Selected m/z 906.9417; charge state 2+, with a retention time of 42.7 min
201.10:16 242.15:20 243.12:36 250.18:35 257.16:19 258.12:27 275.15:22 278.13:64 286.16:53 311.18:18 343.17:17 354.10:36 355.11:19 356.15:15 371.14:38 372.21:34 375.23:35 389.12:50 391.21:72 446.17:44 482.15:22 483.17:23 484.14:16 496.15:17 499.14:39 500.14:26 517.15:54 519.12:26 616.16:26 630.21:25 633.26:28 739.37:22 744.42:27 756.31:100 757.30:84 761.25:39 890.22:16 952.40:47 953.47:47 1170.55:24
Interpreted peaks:
mz,ion
756.31,y(8)
286.16,b(3)
952.40,y(10)
446.17,y(5)
371.14,a(4)
375.23,y(4)
258.12,a(3)
616.16,a(6)
739.37,y(8)-NH3
496.15,b(5)-NH3
Peptide: GLDINMGC(cam)PVPNVAGNGK (90%)
Modified residues: carbamidomethylation on C8
Calculated mass: 1811.8658 Da
Precursor error: +1.7 ppm
Explained intensity: 30%
Bond coverage: 5 of 17
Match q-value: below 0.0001
Source protein: Probable tRNA-dihydrouridine synthase 2 (dus2, O31546)
Observed mass: 1811.869 Da
Order taken from the database: G1-D3, I4-C8, P9-V10, P11-V13, G15-K18

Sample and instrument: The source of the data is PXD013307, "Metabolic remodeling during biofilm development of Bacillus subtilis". This sample is of Bacillus subtilis subsp. subtilis NCIB 3610 = ATCC 6051 = DSM 10 origin. Experimental condition: strain: NCIB 3610; material: pellicle biofilm cells; time: 28 h. Proteolytic enzyme: trypsin. The spectra were recorded with HCD fragmentation. Fragment tolerance: 0.5 m/z.